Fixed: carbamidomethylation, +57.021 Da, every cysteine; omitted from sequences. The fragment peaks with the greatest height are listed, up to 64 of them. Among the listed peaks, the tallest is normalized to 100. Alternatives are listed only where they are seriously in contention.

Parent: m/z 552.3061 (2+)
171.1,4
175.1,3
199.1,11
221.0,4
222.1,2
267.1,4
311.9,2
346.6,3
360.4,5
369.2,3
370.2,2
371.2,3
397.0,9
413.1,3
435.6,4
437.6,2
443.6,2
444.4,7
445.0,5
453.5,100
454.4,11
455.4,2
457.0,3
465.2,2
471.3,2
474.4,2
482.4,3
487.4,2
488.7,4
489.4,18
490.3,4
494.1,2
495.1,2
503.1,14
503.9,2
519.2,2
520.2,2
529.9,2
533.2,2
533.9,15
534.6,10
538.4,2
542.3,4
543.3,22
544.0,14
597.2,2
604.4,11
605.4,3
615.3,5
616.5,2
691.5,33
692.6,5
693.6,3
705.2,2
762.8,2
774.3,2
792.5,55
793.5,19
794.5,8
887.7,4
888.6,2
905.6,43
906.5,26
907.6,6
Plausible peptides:
  VVITSDEGKR [0.99]
Theoretical neutral mass: 1102.5982 Da | Mass error: -0.5 ppm | Share of listed intensity explained: 71% | Bonds covered: 8 of 9 | Residues whose order the peaks leave open: G8-K9
Fragment matches:
| m/z | ion |
|---|---|
| 175.1 | y1 |
| 360.4 | y3 |
| 489.4 | y4 |
| 604.4 | y5 |
| 691.5 | y6 |
| 792.5 | y7 |
| 397.0 | y7²⁺ |
| 905.6 | y8 |
| 453.5 | y8²⁺ |
| 503.1 | y9²⁺ |
| 199.1 | b2 |
| 615.3 | b6 |
| 471.3 | y4-H2O |
| 887.7 | y8-H2O |
| 482.4 | b5-H2O |
| 543.3 | p-H2O²⁺ |
| 490.3 | y4 M+1 |
| 605.4 | y5 M+1 |
| 616.5 | b6 M+1 |
| 692.6 | y6 M+1 |
| 793.5 | y7 M+1 |
| 906.5 | y8 M+1 |

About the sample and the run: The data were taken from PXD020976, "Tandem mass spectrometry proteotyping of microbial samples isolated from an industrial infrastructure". Peptides were generated by digestion with trypsin. Instrument = LTQ Orbitrap. MS2 resolution: low (0.5 m/z tolerance).